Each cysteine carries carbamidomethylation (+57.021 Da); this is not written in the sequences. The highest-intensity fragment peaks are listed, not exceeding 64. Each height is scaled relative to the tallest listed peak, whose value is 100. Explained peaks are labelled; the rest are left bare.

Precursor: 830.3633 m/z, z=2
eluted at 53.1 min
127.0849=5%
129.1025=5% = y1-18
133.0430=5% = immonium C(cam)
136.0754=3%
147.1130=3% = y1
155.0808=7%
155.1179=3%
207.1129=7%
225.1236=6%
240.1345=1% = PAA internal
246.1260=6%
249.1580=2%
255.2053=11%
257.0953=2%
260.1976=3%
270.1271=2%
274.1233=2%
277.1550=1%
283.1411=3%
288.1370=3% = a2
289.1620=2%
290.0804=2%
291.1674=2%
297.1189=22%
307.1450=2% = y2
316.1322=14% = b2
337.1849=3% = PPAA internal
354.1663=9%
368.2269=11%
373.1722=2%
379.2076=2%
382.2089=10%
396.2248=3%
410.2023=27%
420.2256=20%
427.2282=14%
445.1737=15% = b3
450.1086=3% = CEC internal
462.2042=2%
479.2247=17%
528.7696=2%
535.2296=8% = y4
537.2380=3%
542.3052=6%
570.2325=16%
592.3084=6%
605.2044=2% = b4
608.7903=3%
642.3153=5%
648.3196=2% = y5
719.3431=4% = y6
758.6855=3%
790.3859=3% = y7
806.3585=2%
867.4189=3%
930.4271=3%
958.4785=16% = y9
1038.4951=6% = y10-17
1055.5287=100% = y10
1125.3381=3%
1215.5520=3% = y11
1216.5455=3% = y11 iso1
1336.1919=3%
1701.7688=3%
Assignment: [Acetyl]-LCECPPAAAINNCK (confidence 90%)
Modified residues: acetylation on the N-terminus
Calculated monoisotopic mass: 1658.7215 Da
Precursor mass error: -5.7 ppm
Bond coverage: 10 of 13
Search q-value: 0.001
Measured neutral mass: 1658.712 Da

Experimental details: The sample material stems from Drosophila melanogaster. Experimental condition: strain: w1118; material: sperm from seminal vesicles; time: 7 days old; medium: cornmeal medium. The proteins had been digested by trypsin. Analysis was carried out on Q Exactive.